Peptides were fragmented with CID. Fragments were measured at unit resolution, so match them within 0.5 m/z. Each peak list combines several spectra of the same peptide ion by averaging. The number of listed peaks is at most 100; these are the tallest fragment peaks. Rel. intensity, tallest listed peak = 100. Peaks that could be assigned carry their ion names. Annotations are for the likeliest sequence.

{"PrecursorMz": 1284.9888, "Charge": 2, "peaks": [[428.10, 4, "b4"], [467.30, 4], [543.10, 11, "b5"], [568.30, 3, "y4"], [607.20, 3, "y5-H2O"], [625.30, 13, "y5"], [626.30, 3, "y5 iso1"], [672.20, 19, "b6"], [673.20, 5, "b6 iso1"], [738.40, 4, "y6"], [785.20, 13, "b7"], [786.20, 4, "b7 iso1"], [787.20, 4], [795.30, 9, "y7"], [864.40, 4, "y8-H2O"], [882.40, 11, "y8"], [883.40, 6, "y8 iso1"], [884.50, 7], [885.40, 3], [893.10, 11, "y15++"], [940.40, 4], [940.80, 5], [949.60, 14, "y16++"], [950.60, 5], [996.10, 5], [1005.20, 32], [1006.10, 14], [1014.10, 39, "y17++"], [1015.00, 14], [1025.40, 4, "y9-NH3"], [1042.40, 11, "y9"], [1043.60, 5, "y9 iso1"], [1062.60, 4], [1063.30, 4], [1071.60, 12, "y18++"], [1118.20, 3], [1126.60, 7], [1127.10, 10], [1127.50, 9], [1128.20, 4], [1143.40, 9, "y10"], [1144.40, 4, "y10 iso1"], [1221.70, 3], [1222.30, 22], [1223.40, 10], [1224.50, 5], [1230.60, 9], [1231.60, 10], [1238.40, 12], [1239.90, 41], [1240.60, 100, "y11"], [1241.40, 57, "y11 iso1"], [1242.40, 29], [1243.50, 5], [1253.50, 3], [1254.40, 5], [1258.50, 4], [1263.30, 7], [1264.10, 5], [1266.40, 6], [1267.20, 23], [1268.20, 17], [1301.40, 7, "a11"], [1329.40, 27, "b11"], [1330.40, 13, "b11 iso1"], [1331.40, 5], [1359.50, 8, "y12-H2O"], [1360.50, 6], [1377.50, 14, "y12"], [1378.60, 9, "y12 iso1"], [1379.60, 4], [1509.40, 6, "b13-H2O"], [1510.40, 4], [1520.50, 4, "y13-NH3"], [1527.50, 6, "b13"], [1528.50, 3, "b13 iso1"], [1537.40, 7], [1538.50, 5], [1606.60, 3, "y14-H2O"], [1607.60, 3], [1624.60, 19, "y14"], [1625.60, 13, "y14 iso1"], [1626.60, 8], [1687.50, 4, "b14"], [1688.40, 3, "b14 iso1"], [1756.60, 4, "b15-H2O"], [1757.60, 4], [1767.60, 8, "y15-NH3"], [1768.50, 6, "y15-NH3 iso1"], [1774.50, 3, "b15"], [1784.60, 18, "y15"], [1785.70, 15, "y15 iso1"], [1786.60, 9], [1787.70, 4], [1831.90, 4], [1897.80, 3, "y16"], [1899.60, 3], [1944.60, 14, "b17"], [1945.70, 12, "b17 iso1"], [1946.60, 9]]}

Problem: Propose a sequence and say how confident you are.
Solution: C(pyrocam)GVQDEIC(cam)SC(cam)HPTC(cam)SGLGTC(cam)C(cam)K, high